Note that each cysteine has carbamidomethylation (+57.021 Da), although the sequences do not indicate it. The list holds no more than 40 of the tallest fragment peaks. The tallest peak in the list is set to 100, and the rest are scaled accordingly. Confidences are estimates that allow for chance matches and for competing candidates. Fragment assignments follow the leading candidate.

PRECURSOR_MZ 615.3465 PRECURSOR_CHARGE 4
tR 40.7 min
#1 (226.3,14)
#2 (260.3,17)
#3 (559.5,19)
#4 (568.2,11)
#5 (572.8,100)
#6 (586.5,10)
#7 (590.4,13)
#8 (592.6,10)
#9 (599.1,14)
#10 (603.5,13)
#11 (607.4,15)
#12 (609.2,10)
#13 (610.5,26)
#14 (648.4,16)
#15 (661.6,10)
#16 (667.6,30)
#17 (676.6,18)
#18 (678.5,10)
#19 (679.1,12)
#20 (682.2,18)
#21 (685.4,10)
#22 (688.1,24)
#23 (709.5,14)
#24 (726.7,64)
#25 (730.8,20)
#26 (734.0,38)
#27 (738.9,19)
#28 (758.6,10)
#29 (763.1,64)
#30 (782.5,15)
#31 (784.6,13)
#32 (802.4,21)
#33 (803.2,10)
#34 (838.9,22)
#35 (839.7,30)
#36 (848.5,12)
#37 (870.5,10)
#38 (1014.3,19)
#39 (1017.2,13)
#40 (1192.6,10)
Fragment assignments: 260.3 -> y2, 586.5 -> b6, 688.1 -> y20³⁺, 726.7 -> y14²⁺, 730.8 -> y21³⁺, 734.0 -> b22³⁺, 782.5 -> b8, 838.9 -> y16²⁺
Proposed peptides: {"TAPKTSPVPKPSRPPTSVSAPDLK": "90%"}
Chemical formula: C109H184N30O34 | Calculated mass: 2457.3591 Da | Share of listed intensity explained: 25% | Backbone bonds with an ion: 6 of 23 | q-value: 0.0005 | From protein: Microtubule-associated protein (LOC110082539, A0ABM5GME4) | Organism: Pogona vitticeps | Observed mass: 2457.357 Da | Stretches of unproven order: T1-P3, T5-S6, P7-V8, P9-K10, P11-D22, L23-K24

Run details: This sample is of Pogona vitticeps origin. The protease used was trypsin. Note that the instrument was Orbitrap Fusion Lumos. Fragments were measured at unit resolution, so match them within 0.5 m/z.